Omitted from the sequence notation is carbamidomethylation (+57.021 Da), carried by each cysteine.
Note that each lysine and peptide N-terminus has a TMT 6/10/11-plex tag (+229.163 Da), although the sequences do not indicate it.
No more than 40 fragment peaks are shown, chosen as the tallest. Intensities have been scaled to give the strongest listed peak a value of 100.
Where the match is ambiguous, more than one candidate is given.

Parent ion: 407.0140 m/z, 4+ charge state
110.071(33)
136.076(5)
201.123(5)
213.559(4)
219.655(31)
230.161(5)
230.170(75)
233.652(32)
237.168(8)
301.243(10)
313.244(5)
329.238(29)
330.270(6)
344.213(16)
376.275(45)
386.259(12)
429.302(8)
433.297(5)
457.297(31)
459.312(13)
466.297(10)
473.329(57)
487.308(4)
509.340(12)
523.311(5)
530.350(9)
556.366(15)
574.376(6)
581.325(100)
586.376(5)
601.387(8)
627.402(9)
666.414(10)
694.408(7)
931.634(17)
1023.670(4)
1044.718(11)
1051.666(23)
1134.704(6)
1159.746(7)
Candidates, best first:
  VHDLKTPK | high
Precursor mass error: -0.7 ppm | Share of listed intensity explained: 74% | Cleavages seen: 7 of 7 | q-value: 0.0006 | Source protein: Protein AHNAK2 (AHNAK2, Q8IVF2) | Residues: 486-493 | Taxon: Homo sapiens | Neutral mass: 1624.027 Da
Peak annotations:
110.071(33) Imm-H
136.076(5) none
201.123(5) none
213.559(4) none
219.655(31) none
230.161(5) none
230.170(75) whole tag
233.652(32) b2 2+
237.168(8) y2 2+
301.243(10) a1
313.244(5) none
329.238(29) b1
330.270(6) none
344.213(16) none
376.275(45) y1
386.259(12) none
429.302(8) none
433.297(5) none
457.297(31) none
459.312(13) int KT
466.297(10) b2
473.329(57) y2
487.308(4) none
509.340(12) none
523.311(5) none
530.350(9) none
556.366(15) y3-H2O
574.376(6) y3
581.325(100) b3
586.376(5) int DLK
601.387(8) none
627.402(9) none
666.414(10) a4
694.408(7) b4
931.634(17) y4
1023.670(4) a5
1044.718(11) y5
1051.666(23) b5
1134.704(6) b6-H2O
1159.746(7) y6

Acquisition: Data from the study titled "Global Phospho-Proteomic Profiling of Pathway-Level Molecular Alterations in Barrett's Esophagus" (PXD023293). Derived from Homo sapiens. Sample details: material: esophageal biopsy; multiplexed: Barrett's esophagus, paired adjacent normal and non-Barrett's control biopsies. The digest was prepared with trypsin. The data come from Q Exactive HF-X. Where isotope peaks gave a fragment's charge, it was converted to its singly charged m/z.